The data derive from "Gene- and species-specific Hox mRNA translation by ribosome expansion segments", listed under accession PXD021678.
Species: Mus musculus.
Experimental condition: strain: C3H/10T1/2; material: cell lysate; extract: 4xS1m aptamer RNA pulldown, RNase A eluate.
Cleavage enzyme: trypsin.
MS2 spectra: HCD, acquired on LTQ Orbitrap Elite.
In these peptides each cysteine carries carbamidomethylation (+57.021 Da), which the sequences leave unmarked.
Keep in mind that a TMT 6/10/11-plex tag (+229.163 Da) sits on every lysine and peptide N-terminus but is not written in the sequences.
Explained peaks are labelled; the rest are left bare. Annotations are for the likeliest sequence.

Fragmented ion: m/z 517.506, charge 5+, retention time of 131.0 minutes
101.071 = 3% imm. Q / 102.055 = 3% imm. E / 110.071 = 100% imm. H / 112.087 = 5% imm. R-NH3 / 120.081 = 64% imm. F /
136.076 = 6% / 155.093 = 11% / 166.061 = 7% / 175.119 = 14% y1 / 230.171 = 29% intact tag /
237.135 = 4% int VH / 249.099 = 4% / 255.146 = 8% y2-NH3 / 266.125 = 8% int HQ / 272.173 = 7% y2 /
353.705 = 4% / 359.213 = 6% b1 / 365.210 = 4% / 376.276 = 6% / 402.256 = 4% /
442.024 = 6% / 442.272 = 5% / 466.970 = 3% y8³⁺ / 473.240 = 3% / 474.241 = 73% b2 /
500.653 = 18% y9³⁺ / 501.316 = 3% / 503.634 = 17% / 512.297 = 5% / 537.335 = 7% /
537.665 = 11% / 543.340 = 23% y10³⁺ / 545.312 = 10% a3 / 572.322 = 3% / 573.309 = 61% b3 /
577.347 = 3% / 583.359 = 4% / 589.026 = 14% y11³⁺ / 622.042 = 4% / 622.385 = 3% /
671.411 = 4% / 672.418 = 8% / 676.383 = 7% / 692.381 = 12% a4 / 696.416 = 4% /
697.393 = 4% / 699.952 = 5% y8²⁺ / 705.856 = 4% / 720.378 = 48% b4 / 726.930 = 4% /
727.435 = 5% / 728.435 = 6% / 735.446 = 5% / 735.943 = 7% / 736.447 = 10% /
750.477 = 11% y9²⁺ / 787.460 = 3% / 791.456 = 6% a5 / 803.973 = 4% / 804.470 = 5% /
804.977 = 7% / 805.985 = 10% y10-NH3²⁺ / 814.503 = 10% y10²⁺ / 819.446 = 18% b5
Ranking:
1) EDVFVHQTAIKKNNPR, almost certain, 99%
Mods: only the fixed ones | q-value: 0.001 | Neutral mass: 2582.494 Da | Order not shown by the fragments: A9-N14